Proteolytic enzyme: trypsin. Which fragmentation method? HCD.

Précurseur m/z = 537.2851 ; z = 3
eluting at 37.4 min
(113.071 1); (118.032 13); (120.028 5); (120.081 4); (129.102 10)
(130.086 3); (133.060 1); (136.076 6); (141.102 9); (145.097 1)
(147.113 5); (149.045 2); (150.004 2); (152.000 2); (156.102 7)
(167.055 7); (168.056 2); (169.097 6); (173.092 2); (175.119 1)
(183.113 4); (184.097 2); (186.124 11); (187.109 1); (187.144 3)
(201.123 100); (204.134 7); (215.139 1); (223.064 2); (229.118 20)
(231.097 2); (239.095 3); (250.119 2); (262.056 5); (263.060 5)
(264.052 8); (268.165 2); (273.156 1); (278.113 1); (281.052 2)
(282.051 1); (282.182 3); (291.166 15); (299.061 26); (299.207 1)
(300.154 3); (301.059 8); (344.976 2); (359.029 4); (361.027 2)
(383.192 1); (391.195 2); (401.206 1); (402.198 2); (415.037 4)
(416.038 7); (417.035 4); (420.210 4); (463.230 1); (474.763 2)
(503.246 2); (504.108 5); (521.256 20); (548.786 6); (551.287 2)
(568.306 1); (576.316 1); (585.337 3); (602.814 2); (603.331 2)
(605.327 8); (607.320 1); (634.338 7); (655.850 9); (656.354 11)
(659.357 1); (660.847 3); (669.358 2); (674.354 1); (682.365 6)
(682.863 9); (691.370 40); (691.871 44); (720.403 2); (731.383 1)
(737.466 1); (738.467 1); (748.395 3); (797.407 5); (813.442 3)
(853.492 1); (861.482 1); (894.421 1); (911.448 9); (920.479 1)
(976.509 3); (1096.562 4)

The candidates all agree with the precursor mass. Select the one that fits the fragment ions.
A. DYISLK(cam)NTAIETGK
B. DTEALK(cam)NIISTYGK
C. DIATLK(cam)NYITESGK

Best fit: C

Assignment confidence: 0.90
Marked peaks: 201.123 a2, 691.871 y12++ isotope, 691.370 y12++, 229.118 b2, 521.256 y5, 291.166 y3, 656.354 y11++ isotope, 186.124 y2-H2O, 129.102 y1-H2O, 911.448 y8, 655.850 y11++, 682.863 y12-NH3++, 605.327 y10++, 204.134 y2, 634.338 y6, 136.076 immonium Y, 548.786 y9++, 147.113 y1, 797.407 y7, 1096.562 y9, 420.210 y4, 130.086 y1-NH3, 300.154 b3, 187.144 int(TL-CO), 976.509 b8, 813.442 b7, 402.198 y4-H2O, 173.092 int(AT), 250.119 int(NY-CO), 503.246 y5-H2O, 231.097 int(TE), 391.195 int(NYI), 273.156 y3-H2O, 278.113 int(NY), 576.316 int(LK(cam)NY), 383.192 b4-H2O, 145.097 int(AT-CO), 894.421 y8-NH3, 463.230 int(K(cam)NY), 215.139 int(TL), 299.207 int(LK(cam)), 187.109 y2-NH3, 401.206 b4